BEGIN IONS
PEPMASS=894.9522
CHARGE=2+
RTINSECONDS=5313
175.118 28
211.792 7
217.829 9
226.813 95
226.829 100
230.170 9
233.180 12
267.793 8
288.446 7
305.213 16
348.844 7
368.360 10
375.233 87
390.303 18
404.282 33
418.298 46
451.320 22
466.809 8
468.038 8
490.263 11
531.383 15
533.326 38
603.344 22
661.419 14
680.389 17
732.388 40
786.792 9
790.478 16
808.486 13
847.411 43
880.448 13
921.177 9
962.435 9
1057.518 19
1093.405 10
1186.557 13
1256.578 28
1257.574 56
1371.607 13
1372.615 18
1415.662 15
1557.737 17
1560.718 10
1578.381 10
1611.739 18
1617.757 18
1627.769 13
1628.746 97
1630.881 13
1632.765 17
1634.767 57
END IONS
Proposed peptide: [TMTpro]-LDFFDDEIDSLR (secure, 99%)
Calculated mass: 1787.8902 Da
Explained intensity: 37%
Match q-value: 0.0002
Precursor neutral mass: 1787.890 Da
Order taken from the database: S10-L11
Fragment matches:
175.118: y1
305.213: whole tag
375.233: y3
390.303: a1
418.298: b1
490.263: y4
533.326: b2
603.344: y5
680.389: b3
732.388: y6
847.411: y7
962.435: y8
1057.518: b6
1186.557: b7
1256.578: y10
1371.607: y11
1372.615: y11 isotope

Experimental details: The proteins had been digested by trypsin. Data were collected on Orbitrap Fusion Lumos.